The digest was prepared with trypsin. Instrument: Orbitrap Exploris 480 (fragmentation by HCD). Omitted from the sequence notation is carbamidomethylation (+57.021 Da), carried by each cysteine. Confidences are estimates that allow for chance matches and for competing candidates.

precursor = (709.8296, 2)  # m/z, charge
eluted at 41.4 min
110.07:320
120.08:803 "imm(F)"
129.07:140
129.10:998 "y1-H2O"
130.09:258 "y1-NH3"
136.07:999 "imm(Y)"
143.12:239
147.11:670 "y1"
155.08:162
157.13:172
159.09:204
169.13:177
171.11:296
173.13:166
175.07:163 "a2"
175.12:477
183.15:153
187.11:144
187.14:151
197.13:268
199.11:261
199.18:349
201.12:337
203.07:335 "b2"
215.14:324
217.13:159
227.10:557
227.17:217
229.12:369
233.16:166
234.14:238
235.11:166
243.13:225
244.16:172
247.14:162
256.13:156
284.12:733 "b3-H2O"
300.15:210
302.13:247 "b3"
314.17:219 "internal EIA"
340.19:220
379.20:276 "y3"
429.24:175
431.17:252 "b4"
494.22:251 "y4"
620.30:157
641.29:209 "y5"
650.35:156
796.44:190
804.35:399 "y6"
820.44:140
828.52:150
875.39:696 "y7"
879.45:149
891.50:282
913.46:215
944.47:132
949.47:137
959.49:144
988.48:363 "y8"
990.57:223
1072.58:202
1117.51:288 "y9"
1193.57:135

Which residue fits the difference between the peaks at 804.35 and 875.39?
Peak-to-peak difference 71.04; matches alanine (A), residue mass 71.04.

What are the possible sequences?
{"DSVEIAYFDTMK": "confident"}